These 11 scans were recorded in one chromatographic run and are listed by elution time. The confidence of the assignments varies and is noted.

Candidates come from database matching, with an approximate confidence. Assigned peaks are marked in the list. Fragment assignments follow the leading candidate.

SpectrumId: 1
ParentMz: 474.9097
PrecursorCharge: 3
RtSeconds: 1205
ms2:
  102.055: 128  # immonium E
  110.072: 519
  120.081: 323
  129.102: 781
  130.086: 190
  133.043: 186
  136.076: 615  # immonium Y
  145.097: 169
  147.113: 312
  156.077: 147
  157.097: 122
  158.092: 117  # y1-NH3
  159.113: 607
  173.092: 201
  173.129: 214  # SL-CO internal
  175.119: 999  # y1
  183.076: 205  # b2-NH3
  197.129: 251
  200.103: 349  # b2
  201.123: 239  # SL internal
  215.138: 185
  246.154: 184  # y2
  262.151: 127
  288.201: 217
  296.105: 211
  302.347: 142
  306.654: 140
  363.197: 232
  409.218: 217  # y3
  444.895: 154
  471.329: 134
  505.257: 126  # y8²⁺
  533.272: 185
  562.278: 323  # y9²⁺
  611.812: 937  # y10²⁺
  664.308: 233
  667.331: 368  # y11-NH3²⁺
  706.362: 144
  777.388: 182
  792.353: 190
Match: AQVNSLREDYAR isolated at M+1, very strong

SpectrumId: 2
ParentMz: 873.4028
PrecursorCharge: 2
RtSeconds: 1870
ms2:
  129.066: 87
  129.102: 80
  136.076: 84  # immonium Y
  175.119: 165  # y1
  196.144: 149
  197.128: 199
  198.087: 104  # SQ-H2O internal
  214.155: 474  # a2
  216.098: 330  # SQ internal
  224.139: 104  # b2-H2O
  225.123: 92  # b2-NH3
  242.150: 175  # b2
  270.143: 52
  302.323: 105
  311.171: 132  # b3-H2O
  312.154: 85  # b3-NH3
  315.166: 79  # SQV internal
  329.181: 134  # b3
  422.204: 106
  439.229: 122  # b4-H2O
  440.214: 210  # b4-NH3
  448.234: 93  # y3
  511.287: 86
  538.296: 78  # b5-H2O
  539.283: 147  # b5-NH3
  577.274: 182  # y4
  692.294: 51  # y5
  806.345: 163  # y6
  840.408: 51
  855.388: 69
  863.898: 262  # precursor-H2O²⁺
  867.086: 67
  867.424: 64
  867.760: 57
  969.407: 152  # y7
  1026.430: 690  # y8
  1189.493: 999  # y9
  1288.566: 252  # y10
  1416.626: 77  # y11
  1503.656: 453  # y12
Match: QISQVYGYNDEC[Carbamidomethyl]LR isolated at M+1, very strong

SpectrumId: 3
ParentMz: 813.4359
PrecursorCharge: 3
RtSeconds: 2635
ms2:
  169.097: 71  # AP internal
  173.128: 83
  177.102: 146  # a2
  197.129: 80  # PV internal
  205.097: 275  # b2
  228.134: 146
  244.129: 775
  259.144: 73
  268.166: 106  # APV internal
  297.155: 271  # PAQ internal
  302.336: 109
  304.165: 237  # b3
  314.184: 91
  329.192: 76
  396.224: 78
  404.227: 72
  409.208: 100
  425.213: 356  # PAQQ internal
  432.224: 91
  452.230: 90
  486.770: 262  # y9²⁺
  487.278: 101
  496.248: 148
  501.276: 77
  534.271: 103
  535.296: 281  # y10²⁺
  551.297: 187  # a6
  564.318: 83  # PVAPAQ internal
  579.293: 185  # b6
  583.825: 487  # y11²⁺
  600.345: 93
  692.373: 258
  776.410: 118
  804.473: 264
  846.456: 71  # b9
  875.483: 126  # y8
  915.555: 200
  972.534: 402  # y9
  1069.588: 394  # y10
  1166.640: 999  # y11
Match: GFVFGAPVAPAQQPPPPSTQLTTK isolated at M+2, strong

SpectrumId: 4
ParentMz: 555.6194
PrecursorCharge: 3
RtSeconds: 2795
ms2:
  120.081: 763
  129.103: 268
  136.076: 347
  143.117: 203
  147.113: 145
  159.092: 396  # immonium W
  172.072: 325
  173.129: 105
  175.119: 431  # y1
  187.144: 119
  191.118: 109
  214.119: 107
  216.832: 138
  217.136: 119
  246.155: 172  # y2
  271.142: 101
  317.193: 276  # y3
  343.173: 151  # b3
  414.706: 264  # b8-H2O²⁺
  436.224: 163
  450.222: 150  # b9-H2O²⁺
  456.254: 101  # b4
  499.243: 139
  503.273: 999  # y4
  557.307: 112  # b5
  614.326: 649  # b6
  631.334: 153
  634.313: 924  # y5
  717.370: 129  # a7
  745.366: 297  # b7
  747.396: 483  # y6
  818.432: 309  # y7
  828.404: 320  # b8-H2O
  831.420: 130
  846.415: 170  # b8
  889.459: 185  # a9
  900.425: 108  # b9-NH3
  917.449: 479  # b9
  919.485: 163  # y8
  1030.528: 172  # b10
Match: RADITGMTALMWAAR isolated at M+1, very strong

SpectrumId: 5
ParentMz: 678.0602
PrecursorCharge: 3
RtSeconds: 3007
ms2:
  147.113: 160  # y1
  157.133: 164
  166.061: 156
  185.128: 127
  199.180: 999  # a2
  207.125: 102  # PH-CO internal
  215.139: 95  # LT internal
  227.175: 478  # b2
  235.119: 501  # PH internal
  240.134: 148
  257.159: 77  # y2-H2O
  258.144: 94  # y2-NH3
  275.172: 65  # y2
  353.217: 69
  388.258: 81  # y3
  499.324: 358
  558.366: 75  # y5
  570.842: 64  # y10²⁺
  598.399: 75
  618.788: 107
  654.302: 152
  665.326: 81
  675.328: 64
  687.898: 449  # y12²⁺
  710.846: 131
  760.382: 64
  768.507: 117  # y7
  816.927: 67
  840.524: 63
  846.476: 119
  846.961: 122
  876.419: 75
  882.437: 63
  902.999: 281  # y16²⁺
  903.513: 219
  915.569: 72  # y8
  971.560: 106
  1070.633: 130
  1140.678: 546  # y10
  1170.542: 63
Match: LILTTDPHPQFPIGLLQK isolated at M+1, very strong

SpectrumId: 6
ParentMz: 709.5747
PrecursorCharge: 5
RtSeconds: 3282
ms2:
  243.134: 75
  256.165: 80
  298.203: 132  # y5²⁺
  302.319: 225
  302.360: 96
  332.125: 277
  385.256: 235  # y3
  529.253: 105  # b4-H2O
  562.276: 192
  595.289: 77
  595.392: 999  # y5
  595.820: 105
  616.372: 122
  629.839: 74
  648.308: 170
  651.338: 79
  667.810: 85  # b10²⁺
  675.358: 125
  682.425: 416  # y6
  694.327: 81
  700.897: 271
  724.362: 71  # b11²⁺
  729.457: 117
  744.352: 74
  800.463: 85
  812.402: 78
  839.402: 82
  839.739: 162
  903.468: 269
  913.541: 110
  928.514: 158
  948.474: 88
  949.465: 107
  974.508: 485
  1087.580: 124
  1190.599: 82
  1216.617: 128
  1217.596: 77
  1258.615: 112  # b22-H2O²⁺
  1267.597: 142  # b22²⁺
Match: FVHYQEIC[Carbamidomethyl]KEIVAETDRVTGGTLNVSPLPIR isolated at M+2, weak; or FVHYQEIC[Carbamidomethyl]KEIVAETDRVTGGTLN[Deamidated]VSPLPIR isolated at M+1, very weak
The 1 Da shift has two readings: isotope or deamidation.

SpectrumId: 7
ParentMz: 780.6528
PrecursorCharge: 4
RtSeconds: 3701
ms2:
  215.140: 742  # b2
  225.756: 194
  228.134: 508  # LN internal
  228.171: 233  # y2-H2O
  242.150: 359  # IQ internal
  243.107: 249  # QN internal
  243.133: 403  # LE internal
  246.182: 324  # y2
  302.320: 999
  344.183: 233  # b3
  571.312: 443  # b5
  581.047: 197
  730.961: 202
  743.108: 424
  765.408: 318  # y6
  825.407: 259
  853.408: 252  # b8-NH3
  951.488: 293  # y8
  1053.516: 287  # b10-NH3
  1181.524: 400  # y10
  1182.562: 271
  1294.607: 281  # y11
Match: TLELNPDSSIIQNLASKLDDDAENLYVK isolated at M+1, strong

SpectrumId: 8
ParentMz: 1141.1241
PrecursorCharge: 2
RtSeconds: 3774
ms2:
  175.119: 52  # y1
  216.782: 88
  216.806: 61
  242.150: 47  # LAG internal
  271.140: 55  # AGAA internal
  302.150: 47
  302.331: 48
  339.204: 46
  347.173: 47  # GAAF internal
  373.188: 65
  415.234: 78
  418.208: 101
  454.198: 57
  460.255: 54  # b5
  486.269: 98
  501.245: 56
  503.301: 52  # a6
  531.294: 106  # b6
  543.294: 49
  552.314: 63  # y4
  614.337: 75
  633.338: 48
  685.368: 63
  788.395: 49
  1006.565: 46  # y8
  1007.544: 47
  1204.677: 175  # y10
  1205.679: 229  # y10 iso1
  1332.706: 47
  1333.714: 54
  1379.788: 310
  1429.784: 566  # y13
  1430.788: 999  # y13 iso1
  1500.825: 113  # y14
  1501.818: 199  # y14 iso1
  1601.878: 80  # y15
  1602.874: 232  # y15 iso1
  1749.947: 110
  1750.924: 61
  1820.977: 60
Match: FLAGAAFTAPGAPTPIMIYLTR isolated at M+2, strong

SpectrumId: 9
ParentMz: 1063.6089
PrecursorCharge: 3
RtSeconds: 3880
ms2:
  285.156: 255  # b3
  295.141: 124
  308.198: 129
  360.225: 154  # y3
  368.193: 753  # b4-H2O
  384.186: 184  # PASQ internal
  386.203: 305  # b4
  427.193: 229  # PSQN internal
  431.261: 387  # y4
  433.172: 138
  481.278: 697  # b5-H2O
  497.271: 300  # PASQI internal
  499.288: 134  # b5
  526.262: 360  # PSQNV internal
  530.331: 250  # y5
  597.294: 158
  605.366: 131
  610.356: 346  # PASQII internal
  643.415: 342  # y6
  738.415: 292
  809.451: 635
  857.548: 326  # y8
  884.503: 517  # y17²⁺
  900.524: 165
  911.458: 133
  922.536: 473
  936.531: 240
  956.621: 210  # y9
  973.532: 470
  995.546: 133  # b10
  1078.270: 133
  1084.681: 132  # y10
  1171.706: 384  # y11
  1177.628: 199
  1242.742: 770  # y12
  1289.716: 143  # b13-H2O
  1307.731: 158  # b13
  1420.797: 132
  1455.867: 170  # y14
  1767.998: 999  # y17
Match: NVATIPASQIIQAIPSQNVASQVTILVANVK isolated at M+1, very strong

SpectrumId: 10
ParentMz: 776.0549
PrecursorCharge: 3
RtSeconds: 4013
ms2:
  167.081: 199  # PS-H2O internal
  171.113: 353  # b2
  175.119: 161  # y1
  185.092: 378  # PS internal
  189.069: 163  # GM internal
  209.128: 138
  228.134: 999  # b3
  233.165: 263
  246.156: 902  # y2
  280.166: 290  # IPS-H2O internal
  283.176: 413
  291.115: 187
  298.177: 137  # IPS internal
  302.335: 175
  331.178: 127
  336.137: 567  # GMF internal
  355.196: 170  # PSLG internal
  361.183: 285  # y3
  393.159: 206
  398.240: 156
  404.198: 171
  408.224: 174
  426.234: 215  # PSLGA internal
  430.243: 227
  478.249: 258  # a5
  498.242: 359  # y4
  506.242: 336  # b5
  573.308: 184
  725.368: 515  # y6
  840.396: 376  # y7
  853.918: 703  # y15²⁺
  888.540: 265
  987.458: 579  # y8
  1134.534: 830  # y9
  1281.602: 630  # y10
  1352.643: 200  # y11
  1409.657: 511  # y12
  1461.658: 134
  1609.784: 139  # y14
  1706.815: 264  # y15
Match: GIGMFIPSLGAFFFDNIHDAR isolated at M+1, very strong

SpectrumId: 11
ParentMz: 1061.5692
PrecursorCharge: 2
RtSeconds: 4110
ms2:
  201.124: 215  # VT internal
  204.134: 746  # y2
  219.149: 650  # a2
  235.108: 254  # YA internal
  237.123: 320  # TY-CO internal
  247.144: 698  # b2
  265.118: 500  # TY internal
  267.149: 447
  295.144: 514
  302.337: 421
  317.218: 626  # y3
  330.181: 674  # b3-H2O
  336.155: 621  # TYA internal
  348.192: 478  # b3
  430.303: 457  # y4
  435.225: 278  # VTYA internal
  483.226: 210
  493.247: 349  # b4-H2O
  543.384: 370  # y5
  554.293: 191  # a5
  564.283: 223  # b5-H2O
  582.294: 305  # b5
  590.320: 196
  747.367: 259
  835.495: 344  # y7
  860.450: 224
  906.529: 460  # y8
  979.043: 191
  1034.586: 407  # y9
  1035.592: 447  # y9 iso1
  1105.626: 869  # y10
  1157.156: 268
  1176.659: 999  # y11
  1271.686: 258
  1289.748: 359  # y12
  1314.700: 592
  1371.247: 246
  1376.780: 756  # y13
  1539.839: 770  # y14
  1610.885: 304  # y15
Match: FVTYAYSLAAQAYELLLGK isolated at M+1, very strong

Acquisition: Sample: Giardia duodenalis assemblage B. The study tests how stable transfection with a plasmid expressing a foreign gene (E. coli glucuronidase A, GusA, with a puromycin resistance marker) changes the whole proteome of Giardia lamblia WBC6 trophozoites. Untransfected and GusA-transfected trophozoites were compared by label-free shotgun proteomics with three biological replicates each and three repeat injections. Sample details: strain: WBC6; material: trophozoites; genotype: wild type (untransfected); medium: modified TYI-S-33. Digestion: trypsin. Tandem mass spectra were obtained on Q Exactive HF by means of HCD fragmentation.